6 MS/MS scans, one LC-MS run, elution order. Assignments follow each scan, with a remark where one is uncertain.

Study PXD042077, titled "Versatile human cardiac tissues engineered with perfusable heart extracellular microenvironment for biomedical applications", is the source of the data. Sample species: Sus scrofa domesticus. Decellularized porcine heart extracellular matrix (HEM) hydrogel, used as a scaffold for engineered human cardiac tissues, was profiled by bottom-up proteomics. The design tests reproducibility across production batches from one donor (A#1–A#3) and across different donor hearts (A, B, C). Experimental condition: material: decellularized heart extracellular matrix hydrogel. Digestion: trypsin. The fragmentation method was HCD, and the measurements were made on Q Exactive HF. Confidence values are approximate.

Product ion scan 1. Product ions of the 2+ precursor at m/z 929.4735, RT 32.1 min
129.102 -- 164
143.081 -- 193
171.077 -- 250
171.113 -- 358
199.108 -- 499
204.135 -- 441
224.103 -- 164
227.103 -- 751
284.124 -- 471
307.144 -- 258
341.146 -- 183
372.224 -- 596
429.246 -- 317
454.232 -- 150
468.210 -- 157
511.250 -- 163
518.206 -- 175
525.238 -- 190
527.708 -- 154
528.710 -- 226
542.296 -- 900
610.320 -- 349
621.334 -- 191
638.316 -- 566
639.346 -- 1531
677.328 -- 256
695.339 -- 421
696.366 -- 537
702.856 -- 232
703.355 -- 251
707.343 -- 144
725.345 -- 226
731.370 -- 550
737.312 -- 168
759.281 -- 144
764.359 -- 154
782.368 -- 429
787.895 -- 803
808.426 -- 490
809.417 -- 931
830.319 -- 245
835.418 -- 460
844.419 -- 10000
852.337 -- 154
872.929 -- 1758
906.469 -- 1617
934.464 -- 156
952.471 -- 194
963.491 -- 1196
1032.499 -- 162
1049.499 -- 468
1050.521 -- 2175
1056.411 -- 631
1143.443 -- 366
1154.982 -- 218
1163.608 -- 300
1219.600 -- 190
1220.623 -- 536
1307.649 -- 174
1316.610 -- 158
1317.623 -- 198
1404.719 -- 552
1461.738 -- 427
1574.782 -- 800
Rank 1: IGP[Oxidation]P[Oxidation]GPSGISGPP[Oxidation]GPP[Oxidation]GPAGK
Est. probability: 90%
Precursor mass error: +3.0 ppm | Matched intensity: 86% | Cleavages seen: 18 of 20
Fragment ions:
129.102 -- 164 "y1-18"
143.081 -- 193 "internal-GP[Oxidation]-28"
171.077 -- 250 "internal-GP[Oxidation]"
171.113 -- 358 "b2"
199.108 -- 499 "internal-P[Oxidation]P[Oxidation]-28"
204.135 -- 441 "y2"
224.103 -- 164 "unassigned"
227.103 -- 751 "internal-P[Oxidation]P[Oxidation]"
284.124 -- 471 "internal-GP[Oxidation]P[Oxidation]"
307.144 -- 258 "unassigned"
341.146 -- 183 "internal-GP[Oxidation]P[Oxidation]G"
372.224 -- 596 "y4"
429.246 -- 317 "y5"
454.232 -- 150 "b5"
468.210 -- 157 "internal-P[Oxidation]P[Oxidation]GPS"
511.250 -- 163 "unassigned"
518.206 -- 175 "unassigned"
525.238 -- 190 "unassigned"
527.708 -- 154 "unassigned"
528.710 -- 226 "unassigned"
542.296 -- 900 "y6"
610.320 -- 349 "a7"
621.334 -- 191 "unassigned"
638.316 -- 566 "b7"
639.346 -- 1531 "y7"
677.328 -- 256 "b8-18"
695.339 -- 421 "b8"
696.366 -- 537 "y8"
702.856 -- 232 "y16^2"
703.355 -- 251 "y16^2 M+1"
707.343 -- 144 "unassigned"
725.345 -- 226 "unassigned"
731.370 -- 550 "y17^2"
737.312 -- 168 "unassigned"
759.281 -- 144 "unassigned"
764.359 -- 154 "unassigned"
782.368 -- 429 "unassigned"
787.895 -- 803 "y18^2"
808.426 -- 490 "b9"
809.417 -- 931 "y9"
830.319 -- 245 "unassigned"
835.418 -- 460 "y19-18^2"
844.419 -- 10000 "y19^2"
852.337 -- 154 "unassigned"
872.929 -- 1758 "y20^2"
906.469 -- 1617 "y10"
934.464 -- 156 "b11-18"
952.471 -- 194 "b11"
963.491 -- 1196 "y11"
1032.499 -- 162 "y12-18"
1049.499 -- 468 "unassigned"
1050.521 -- 2175 "y12"
1056.411 -- 631 "unassigned"
1143.443 -- 366 "unassigned"
1154.982 -- 218 "unassigned"
1163.608 -- 300 "y13"
1219.600 -- 190 "b14"
1220.623 -- 536 "y14"
1307.649 -- 174 "y15"
1316.610 -- 158 "unassigned"
1317.623 -- 198 "unassigned"
1404.719 -- 552 "y16"
1461.738 -- 427 "y17"
1574.782 -- 800 "y18"

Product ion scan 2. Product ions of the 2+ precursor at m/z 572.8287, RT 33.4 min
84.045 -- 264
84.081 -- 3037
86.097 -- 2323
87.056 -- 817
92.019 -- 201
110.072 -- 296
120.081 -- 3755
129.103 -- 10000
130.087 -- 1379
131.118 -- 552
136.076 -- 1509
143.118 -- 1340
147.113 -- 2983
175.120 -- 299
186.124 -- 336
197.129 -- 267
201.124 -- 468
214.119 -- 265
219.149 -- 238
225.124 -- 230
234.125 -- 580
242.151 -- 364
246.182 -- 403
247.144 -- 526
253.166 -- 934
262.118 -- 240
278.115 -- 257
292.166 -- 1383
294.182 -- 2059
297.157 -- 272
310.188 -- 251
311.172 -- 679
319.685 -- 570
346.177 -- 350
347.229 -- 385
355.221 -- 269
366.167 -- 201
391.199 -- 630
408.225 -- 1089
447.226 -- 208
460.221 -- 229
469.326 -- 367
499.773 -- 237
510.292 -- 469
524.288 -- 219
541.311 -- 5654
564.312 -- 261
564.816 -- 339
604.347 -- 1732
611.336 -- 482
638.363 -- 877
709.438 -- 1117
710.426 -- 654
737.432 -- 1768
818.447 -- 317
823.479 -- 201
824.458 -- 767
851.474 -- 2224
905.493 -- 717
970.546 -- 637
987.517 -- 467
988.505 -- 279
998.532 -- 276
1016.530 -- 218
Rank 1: [Carbamidomethyl]-LRVDPVNFK
Est. probability: 70%
Fragment ions:
84.045 -- 264 "unassigned"
84.081 -- 3037 "imm(K-17)"
86.097 -- 2323 "imm(L/I)"
87.056 -- 817 "imm(N)"
92.019 -- 201 "unassigned"
110.072 -- 296 "unassigned"
120.081 -- 3755 "imm(F)"
129.103 -- 10000 "y1-18"
130.087 -- 1379 "y1-17"
131.118 -- 552 "unassigned"
136.076 -- 1509 "unassigned"
143.118 -- 1340 "a1"
147.113 -- 2983 "y1"
175.120 -- 299 "unassigned"
186.124 -- 336 "internal-VN-28"
197.129 -- 267 "internal-PV"
201.124 -- 468 "unassigned"
214.119 -- 265 "internal-VN"
219.149 -- 238 "unassigned"
225.124 -- 230 "unassigned"
234.125 -- 580 "internal-NF-28"
242.151 -- 364 "unassigned"
246.182 -- 403 "unassigned"
247.144 -- 526 "unassigned"
253.166 -- 934 "unassigned"
262.118 -- 240 "internal-NF"
278.115 -- 257 "unassigned"
292.166 -- 1383 "unassigned"
294.182 -- 2059 "y2"
297.157 -- 272 "unassigned"
310.188 -- 251 "b2-17"
311.172 -- 679 "b5-17^2"
319.685 -- 570 "b5^2"
346.177 -- 350 "unassigned"
347.229 -- 385 "unassigned"
355.221 -- 269 "unassigned"
366.167 -- 201 "unassigned"
391.199 -- 630 "y3-17"
408.225 -- 1089 "y3"
447.226 -- 208 "unassigned"
460.221 -- 229 "unassigned"
469.326 -- 367 "unassigned"
499.773 -- 237 "b8^2"
510.292 -- 469 "unassigned"
524.288 -- 219 "b4-17"
541.311 -- 5654 "b4"
564.312 -- 261 "prec-17^2"
564.816 -- 339 "prec-17^2 M+1"
604.347 -- 1732 "y5"
611.336 -- 482 "unassigned"
638.363 -- 877 "b5"
709.438 -- 1117 "a6"
710.426 -- 654 "unassigned"
737.432 -- 1768 "b6"
818.447 -- 317 "y7"
823.479 -- 201 "a7"
824.458 -- 767 "unassigned"
851.474 -- 2224 "b7"
905.493 -- 717 "unassigned"
970.546 -- 637 "unassigned"
987.517 -- 467 "unassigned"
988.505 -- 279 "unassigned"
998.532 -- 276 "unassigned"
1016.530 -- 218 "unassigned"

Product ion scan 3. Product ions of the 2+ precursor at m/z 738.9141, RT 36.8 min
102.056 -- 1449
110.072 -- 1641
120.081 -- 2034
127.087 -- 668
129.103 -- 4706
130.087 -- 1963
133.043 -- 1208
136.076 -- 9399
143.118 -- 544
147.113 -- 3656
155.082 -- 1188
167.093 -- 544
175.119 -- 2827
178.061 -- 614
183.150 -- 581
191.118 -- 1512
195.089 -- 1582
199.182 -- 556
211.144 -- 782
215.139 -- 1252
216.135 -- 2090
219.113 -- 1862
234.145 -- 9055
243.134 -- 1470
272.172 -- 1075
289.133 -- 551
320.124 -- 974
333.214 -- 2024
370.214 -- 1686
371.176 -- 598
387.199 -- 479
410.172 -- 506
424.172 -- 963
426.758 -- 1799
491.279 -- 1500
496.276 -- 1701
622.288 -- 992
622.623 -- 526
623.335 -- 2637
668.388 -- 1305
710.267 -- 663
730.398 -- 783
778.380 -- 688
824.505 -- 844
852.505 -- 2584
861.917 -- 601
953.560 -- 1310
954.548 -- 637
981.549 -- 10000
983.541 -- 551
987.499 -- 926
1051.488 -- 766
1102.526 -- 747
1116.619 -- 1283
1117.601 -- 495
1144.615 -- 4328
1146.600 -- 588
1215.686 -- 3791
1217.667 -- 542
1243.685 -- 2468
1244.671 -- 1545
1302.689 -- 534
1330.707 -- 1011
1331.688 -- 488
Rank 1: [Carbamidomethyl]-RINIGGALEYVSK
Est. probability: 40%
Fragment ions:
102.056 -- 1449 "imm(E)"
110.072 -- 1641 "unassigned"
120.081 -- 2034 "unassigned"
127.087 -- 668 "unassigned"
129.103 -- 4706 "y1-18"
130.087 -- 1963 "y1-17"
133.043 -- 1208 "unassigned"
136.076 -- 9399 "imm(Y)"
143.118 -- 544 "unassigned"
147.113 -- 3656 "y1"
155.082 -- 1188 "unassigned"
167.093 -- 544 "unassigned"
175.119 -- 2827 "unassigned"
178.061 -- 614 "unassigned"
183.150 -- 581 "unassigned"
191.118 -- 1512 "unassigned"
195.089 -- 1582 "unassigned"
199.182 -- 556 "unassigned"
211.144 -- 782 "unassigned"
215.139 -- 1252 "internal-LE-28"
216.135 -- 2090 "y2-18"
219.113 -- 1862 "unassigned"
234.145 -- 9055 "y2"
243.134 -- 1470 "internal-LE"
272.172 -- 1075 "unassigned"
289.133 -- 551 "unassigned"
320.124 -- 974 "unassigned"
333.214 -- 2024 "y3"
370.214 -- 1686 "b7^2"
371.176 -- 598 "unassigned"
387.199 -- 479 "unassigned"
410.172 -- 506 "unassigned"
424.172 -- 963 "unassigned"
426.758 -- 1799 "b8^2"
491.279 -- 1500 "b9^2"
496.276 -- 1701 "y4"
622.288 -- 992 "unassigned"
622.623 -- 526 "unassigned"
623.335 -- 2637 "unassigned"
668.388 -- 1305 "b6"
710.267 -- 663 "unassigned"
730.398 -- 783 "prec-17^2"
778.380 -- 688 "unassigned"
824.505 -- 844 "a8"
852.505 -- 2584 "b8"
861.917 -- 601 "unassigned"
953.560 -- 1310 "a9"
954.548 -- 637 "unassigned"
981.549 -- 10000 "b9"
983.541 -- 551 "unassigned"
987.499 -- 926 "unassigned"
1051.488 -- 766 "unassigned"
1102.526 -- 747 "unassigned"
1116.619 -- 1283 "a10"
1117.601 -- 495 "unassigned"
1144.615 -- 4328 "b10"
1146.600 -- 588 "unassigned"
1215.686 -- 3791 "a11"
1217.667 -- 542 "unassigned"
1243.685 -- 2468 "b11"
1244.671 -- 1545 "unassigned"
1302.689 -- 534 "unassigned"
1330.707 -- 1011 "b12"
1331.688 -- 488 "unassigned"

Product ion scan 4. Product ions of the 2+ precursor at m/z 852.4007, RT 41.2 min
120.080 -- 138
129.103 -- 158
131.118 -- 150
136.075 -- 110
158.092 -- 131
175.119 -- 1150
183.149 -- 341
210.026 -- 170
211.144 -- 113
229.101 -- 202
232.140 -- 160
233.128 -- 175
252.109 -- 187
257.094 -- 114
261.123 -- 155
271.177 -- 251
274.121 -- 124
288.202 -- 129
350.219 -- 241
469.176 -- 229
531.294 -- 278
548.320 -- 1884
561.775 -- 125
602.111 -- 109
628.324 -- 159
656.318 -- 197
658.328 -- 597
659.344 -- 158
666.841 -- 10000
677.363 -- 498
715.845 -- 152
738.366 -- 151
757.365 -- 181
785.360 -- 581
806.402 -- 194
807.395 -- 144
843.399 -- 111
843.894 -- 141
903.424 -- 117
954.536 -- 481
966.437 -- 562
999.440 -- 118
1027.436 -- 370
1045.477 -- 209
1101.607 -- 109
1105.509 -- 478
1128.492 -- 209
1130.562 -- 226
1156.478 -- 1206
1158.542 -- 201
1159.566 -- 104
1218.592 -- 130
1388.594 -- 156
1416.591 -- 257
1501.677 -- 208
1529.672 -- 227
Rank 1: C[Pyro-carbamidomethyl]IDPIRC[Carbamidomethyl]EEPYLR
Est. probability: 75%
Fragment ions:
120.080 -- 138 "unassigned"
129.103 -- 158 "unassigned"
131.118 -- 150 "unassigned"
136.075 -- 110 "imm(Y)"
158.092 -- 131 "y1-17"
175.119 -- 1150 "y1"
183.149 -- 341 "internal-PI-28"
210.026 -- 170 "unassigned"
211.144 -- 113 "internal-PI"
229.101 -- 202 "a2"
232.140 -- 160 "unassigned"
233.128 -- 175 "internal-PY-28"
252.109 -- 187 "unassigned"
257.094 -- 114 "b2"
261.123 -- 155 "internal-PY"
271.177 -- 251 "y2-17"
274.121 -- 124 "unassigned"
288.202 -- 129 "y2"
350.219 -- 241 "unassigned"
469.176 -- 229 "b4"
531.294 -- 278 "y4-17"
548.320 -- 1884 "y4"
561.775 -- 125 "y8^2"
602.111 -- 109 "unassigned"
628.324 -- 159 "unassigned"
656.318 -- 197 "internal-PIRC[Carbamidomethyl]E"
658.328 -- 597 "y10-17^2"
659.344 -- 158 "unassigned"
666.841 -- 10000 "y10^2"
677.363 -- 498 "y5"
715.845 -- 152 "y11-17^2"
738.366 -- 151 "b6"
757.365 -- 181 "unassigned"
785.360 -- 581 "internal-PIRC[Carbamidomethyl]EE"
806.402 -- 194 "y6"
807.395 -- 144 "unassigned"
843.399 -- 111 "prec-18^2"
843.894 -- 141 "prec-17^2"
903.424 -- 117 "unassigned"
954.536 -- 481 "unassigned"
966.437 -- 562 "y7"
999.440 -- 118 "a8"
1027.436 -- 370 "b8"
1045.477 -- 209 "unassigned"
1101.607 -- 109 "unassigned"
1105.509 -- 478 "y8-17"
1128.492 -- 209 "unassigned"
1130.562 -- 226 "unassigned"
1156.478 -- 1206 "b9"
1158.542 -- 201 "unassigned"
1159.566 -- 104 "unassigned"
1218.592 -- 130 "y9-17"
1388.594 -- 156 "a11"
1416.591 -- 257 "b11"
1501.677 -- 208 "a12"
1529.672 -- 227 "b12"

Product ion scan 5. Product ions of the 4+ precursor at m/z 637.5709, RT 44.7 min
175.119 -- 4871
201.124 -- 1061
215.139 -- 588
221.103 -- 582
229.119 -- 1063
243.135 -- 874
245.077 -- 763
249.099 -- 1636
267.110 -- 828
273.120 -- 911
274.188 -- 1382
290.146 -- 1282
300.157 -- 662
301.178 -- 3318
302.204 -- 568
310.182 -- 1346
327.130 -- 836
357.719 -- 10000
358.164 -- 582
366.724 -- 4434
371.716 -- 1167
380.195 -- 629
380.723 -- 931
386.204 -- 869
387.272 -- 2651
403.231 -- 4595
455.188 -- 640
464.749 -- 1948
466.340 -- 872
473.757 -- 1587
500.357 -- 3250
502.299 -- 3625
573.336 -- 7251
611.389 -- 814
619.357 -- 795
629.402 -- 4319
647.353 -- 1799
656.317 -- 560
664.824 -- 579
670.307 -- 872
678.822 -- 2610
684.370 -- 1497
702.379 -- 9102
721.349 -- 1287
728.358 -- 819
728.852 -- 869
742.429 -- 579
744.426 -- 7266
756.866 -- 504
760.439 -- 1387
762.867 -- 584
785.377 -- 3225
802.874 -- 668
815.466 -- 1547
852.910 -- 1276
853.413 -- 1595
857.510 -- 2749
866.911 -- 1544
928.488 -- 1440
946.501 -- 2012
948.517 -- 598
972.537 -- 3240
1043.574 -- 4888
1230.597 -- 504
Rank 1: [Carbamidomethyl]-APNDFKLHDFNVGGYIEAVLDR
Est. probability: 75%
Fragment ions:
175.119 -- 4871 "y1"
201.124 -- 1061 "unassigned"
215.139 -- 588 "unassigned"
221.103 -- 582 "unassigned"
229.119 -- 1063 "unassigned"
243.135 -- 874 "unassigned"
245.077 -- 763 "unassigned"
249.099 -- 1636 "unassigned"
267.110 -- 828 "unassigned"
273.120 -- 911 "y2-17"
274.188 -- 1382 "unassigned"
290.146 -- 1282 "y2"
300.157 -- 662 "internal-EAV"
301.178 -- 3318 "unassigned"
302.204 -- 568 "unassigned"
310.182 -- 1346 "unassigned"
327.130 -- 836 "internal-PND"
357.719 -- 10000 "unassigned"
358.164 -- 582 "unassigned"
366.724 -- 4434 "unassigned"
371.716 -- 1167 "unassigned"
380.195 -- 629 "unassigned"
380.723 -- 931 "unassigned"
386.204 -- 869 "y3-17"
387.272 -- 2651 "unassigned"
403.231 -- 4595 "y3"
455.188 -- 640 "b4"
464.749 -- 1948 "unassigned"
466.340 -- 872 "unassigned"
473.757 -- 1587 "unassigned"
500.357 -- 3250 "unassigned"
502.299 -- 3625 "y4"
573.336 -- 7251 "y5"
611.389 -- 814 "unassigned"
619.357 -- 795 "unassigned"
629.402 -- 4319 "unassigned"
647.353 -- 1799 "unassigned"
656.317 -- 560 "unassigned"
664.824 -- 579 "unassigned"
670.307 -- 872 "b11-17^2"
678.822 -- 2610 "b11^2"
684.370 -- 1497 "y6-18"
702.379 -- 9102 "y6"
721.349 -- 1287 "unassigned"
728.358 -- 819 "b12^2"
728.852 -- 869 "unassigned"
742.429 -- 579 "unassigned"
744.426 -- 7266 "unassigned"
756.866 -- 504 "b13^2"
760.439 -- 1387 "unassigned"
762.867 -- 584 "unassigned"
785.377 -- 3225 "b14^2"
802.874 -- 668 "unassigned"
815.466 -- 1547 "y7"
852.910 -- 1276 "unassigned"
853.413 -- 1595 "unassigned"
857.510 -- 2749 "unassigned"
866.911 -- 1544 "b15^2"
928.488 -- 1440 "unassigned"
946.501 -- 2012 "unassigned"
948.517 -- 598 "unassigned"
972.537 -- 3240 "unassigned"
1043.574 -- 4888 "unassigned"
1230.597 -- 504 "unassigned"

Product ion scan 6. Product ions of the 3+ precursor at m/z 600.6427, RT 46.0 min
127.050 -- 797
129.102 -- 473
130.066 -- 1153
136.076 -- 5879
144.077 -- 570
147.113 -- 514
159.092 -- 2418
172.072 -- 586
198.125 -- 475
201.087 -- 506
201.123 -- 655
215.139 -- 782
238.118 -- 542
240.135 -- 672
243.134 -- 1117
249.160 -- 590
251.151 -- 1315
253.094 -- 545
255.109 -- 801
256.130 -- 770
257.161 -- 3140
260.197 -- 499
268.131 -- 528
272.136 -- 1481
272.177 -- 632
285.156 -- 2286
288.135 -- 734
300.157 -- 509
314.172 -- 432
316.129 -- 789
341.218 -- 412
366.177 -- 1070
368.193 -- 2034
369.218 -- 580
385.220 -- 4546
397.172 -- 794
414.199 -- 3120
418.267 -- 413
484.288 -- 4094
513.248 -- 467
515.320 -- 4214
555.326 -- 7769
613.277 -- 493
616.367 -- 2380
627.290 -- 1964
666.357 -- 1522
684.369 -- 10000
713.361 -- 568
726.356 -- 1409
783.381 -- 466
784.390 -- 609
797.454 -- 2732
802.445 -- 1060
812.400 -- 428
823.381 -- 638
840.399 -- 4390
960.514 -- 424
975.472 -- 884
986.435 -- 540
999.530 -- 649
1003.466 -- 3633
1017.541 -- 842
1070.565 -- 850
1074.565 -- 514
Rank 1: LHDFNVGGYIEAVLD[Dehydrated]R
Est. probability: 90%
Precursor mass error: +3.4 ppm | Matched intensity: 65% | Cleavages seen: 13 of 15
Fragment ions:
127.050 -- 797 "unassigned"
129.102 -- 473 "unassigned"
130.066 -- 1153 "unassigned"
136.076 -- 5879 "imm(Y)"
144.077 -- 570 "unassigned"
147.113 -- 514 "unassigned"
159.092 -- 2418 "unassigned"
172.072 -- 586 "unassigned"
198.125 -- 475 "unassigned"
201.087 -- 506 "internal-EA"
201.123 -- 655 "unassigned"
215.139 -- 782 "internal-IE-28"
238.118 -- 542 "unassigned"
240.135 -- 672 "unassigned"
243.134 -- 1117 "internal-IE"
249.160 -- 590 "unassigned"
251.151 -- 1315 "b2"
253.094 -- 545 "internal-HD"
255.109 -- 801 "y2-17"
256.130 -- 770 "unassigned"
257.161 -- 3140 "unassigned"
260.197 -- 499 "unassigned"
268.131 -- 528 "unassigned"
272.136 -- 1481 "y2"
272.177 -- 632 "unassigned"
285.156 -- 2286 "unassigned"
288.135 -- 734 "unassigned"
300.157 -- 509 "internal-EAV"
314.172 -- 432 "internal-IEA"
316.129 -- 789 "unassigned"
341.218 -- 412 "unassigned"
366.177 -- 1070 "b3"
368.193 -- 2034 "y3-17"
369.218 -- 580 "unassigned"
385.220 -- 4546 "y3"
397.172 -- 794 "unassigned"
414.199 -- 3120 "unassigned"
418.267 -- 413 "unassigned"
484.288 -- 4094 "y4"
513.248 -- 467 "b4"
515.320 -- 4214 "unassigned"
555.326 -- 7769 "y5"
613.277 -- 493 "unassigned"
616.367 -- 2380 "unassigned"
627.290 -- 1964 "b5"
666.357 -- 1522 "y6-18"
684.369 -- 10000 "y6"
713.361 -- 568 "unassigned"
726.356 -- 1409 "b6"
783.381 -- 466 "b7"
784.390 -- 609 "unassigned"
797.454 -- 2732 "y7"
802.445 -- 1060 "unassigned"
812.400 -- 428 "unassigned"
823.381 -- 638 "b8-17"
840.399 -- 4390 "b8"
960.514 -- 424 "y8"
975.472 -- 884 "a9"
986.435 -- 540 "b9-17"
999.530 -- 649 "y9-18"
1003.466 -- 3633 "b9"
1017.541 -- 842 "y9"
1070.565 -- 850 "unassigned"
1074.565 -- 514 "y10"